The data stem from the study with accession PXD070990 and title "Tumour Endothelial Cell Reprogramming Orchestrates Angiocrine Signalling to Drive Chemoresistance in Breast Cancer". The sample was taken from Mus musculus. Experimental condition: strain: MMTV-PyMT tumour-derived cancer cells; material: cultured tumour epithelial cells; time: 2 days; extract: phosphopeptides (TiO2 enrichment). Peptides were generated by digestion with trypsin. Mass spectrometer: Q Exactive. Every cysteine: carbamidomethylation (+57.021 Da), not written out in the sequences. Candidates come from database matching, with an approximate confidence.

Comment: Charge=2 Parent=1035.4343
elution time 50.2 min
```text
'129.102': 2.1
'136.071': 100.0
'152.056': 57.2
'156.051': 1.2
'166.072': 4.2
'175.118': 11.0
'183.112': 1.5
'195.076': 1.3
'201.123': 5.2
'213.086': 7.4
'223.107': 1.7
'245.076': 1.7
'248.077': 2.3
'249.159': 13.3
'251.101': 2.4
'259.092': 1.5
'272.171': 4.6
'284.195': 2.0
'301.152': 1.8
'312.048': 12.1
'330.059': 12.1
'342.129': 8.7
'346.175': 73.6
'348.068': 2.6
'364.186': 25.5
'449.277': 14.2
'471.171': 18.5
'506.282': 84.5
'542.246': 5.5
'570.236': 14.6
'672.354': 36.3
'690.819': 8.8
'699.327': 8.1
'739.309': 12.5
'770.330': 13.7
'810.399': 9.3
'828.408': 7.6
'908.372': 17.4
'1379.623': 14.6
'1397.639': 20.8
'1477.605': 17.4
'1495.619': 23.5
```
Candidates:
1. ISYIPDEEVSS[+79.9663]PS[+79.9663]PPHR (85%)
Monoisotopic mass: 2068.8544 Da
Bonds covered: 5 of 16
Measured neutral mass: 2068.854 Da
Order taken from the database: I1-S2, I4-S11, P12-S13, P14-H16
Labelled peaks: 175.118 -> y1, 183.112 -> b2-H2O, 201.123 -> b2, 213.086 -> int. PD, 223.107 -> int. SY-CO, 245.076 -> int. DE, 251.101 -> int. SY, 259.092 -> int. EE, 342.129 -> int. PDE, 346.175 -> b3-H2O, 364.186 -> b3, 471.171 -> int. PDEE, 506.282 -> y4, 570.236 -> int. PDEEV, 672.354 -> y6-H3PO4, 770.330 -> y6, 1495.619 -> y13-H3PO4